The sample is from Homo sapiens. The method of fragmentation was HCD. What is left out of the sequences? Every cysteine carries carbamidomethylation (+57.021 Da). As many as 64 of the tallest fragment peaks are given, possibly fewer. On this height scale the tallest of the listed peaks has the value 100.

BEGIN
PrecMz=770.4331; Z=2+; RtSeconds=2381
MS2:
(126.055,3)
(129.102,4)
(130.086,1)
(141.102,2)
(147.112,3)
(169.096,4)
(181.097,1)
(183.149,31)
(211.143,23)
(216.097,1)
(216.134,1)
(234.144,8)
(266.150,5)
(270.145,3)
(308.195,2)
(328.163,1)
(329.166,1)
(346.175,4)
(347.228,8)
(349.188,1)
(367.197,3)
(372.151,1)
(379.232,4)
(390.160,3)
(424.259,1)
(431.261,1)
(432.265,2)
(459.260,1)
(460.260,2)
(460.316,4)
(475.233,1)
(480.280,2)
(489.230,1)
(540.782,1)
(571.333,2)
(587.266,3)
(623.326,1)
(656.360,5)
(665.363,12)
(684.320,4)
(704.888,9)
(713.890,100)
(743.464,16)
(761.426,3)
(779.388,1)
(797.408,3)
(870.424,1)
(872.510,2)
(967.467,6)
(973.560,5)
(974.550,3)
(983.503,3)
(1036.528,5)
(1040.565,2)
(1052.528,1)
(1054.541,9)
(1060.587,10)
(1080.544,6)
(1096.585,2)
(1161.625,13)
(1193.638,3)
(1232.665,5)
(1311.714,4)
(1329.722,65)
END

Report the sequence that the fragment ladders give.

Precursor: m/z 770.4331; charge: 2+; neutral mass: 1538.852 Da.

y ladder (C-terminus first), start = water + proton (19.018):
y1 147.112: +128.094 = K
y2 234.144: +87.032 = S
y3 347.228: +113.084 = L/I
y4 460.316: +113.088 = L/I
y? 743.464: +283.148 = a gap that could be P + W
y? 872.510: +129.046 = E
y? 973.560: +101.050 = T
y? 1060.587: +87.027 = S
y? 1161.625: +101.038 = T
y? 1232.665: +71.040 = A
y? 1329.722: +97.057 = P
Gap between the last y ion and the whole peptide (MH+): 210.14 = a gap that could be L/I + P

b series, read from the N-terminus, beginning at a proton (1.007):
b2 211.143: +210.136 = a gap that could be L/I + P
b3 308.195: +97.052 = P
b4 379.232: +71.037 = A
b5 480.280: +101.048 = T
b? 797.408: +317.128 = a gap that could be M + W
b? 1080.544: +283.136 = a gap that could be P + W
b? 1193.638: +113.094 = L/I
From the last b ion to the whole peptide (MH+ - H2O): 328.21 = a stretch that the mass alone does not identify

These steps get as far as [210.136]PATSTE[283.136]LLSK, leaving the gaps open. L is written for L/I.

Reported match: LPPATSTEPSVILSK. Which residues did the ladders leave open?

210.136 Da is LP, whose residues add up to 210.137.
283.136 Da is PSV, whose residues add up to 283.153.
Calculated mass 1538.856 Da; observed 1538.852 Da.

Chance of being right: 99%
Identified fragments:
mz,ion
147.11,y1+ +K
234.14,y2+ +S
347.23,y3+ +L
460.32,y4+ +I
743.46,y7+ +PSV
872.51,y8+ +E
973.56,y9+ +T
1060.59,y10+ +S
1161.63,y11+ +T
1232.67,y12+ +A
1329.72,y13+ +P
665.36,y13++
713.89,y14++ +P
211.14,b2+ +LP
308.20,b3+ +P
379.23,b4+ +A
480.28,b5+ +T
797.41,b8+ +STE
1080.54,b11+ +PSV
1193.64,b12+ +I
129.10,y1-H2O+
130.09,y1-NH3+
216.13,y2-H2O+
1311.71,y13-H2O+
656.36,y13-H2O++
704.89,y14-H2O++
779.39,b8-H2O+
183.15,a2+
761.43,parent-H2O++
141.10,int PA-CO
169.10,int PA
266.15,int PPA
270.15,int PAT
367.20,int PPAT
587.27,int PATSTE